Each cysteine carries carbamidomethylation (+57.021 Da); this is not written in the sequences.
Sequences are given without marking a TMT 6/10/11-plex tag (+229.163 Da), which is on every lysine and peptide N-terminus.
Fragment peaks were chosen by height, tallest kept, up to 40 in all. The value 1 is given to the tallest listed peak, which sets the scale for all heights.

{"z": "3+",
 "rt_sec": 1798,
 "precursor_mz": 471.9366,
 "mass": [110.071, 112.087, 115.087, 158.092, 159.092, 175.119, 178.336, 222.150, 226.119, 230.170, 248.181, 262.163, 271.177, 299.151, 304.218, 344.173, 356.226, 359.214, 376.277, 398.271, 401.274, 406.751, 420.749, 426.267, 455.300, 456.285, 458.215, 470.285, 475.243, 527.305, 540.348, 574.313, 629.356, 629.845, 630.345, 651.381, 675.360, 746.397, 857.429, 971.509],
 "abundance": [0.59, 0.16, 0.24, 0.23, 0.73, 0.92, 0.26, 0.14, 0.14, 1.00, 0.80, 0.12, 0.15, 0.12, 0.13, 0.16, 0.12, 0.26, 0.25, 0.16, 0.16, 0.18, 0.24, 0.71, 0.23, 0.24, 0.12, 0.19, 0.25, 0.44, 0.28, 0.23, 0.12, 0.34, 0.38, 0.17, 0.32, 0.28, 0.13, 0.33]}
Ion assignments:
| m/z | ion |
|---|---|
| 175.12 | y1 |
| 475.24 | y3 |
| 574.31 | y4 |
| 675.36 | y5 |
| 746.40 | y6 |
| 971.51 | y8 |
| 222.15 | b2++ |
| 540.35 | b3 |
| 420.75 | b6++ |
| 470.29 | b7++ |
| 527.31 | b8++ |
| 158.09 | y1-NH3 |
| 344.17 | y2-NH3 |
| 458.22 | y3-NH3 |
| 857.43 | y7-NH3 |
| 426.27 | b2-NH3 |
| 262.16 | b3-NH3++ |
| 651.38 | b4-NH3 |
| 226.12 | int PQ |
| 112.09 | Imm-R-NH3 |
| 159.09 | Imm-W |
| 230.17 | cleaved tag |
Sequence: GRPQATVNWR, 99%
Mods: only the fixed ones | Calculated monoisotopic mass: 1412.7840 Da | Error: +2.8 ppm | Cleavages seen: 8 of 9 | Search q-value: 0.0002 | Protein match: Titin (TTN, Q8WZ42) | Position in protein: 26347-26356 | Protein's organism: Homo sapiens | Neutral mass: 1412.788 Da | Residues the ladder does not order: G1-R2

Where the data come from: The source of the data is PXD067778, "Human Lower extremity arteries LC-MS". The sample was prepared from Homo sapiens. Sample conditions: material: lower extremity artery. The protein sample was treated with trypsin for digestion. Fragment spectra were generated by HCD and measured on TripleTOF 5600.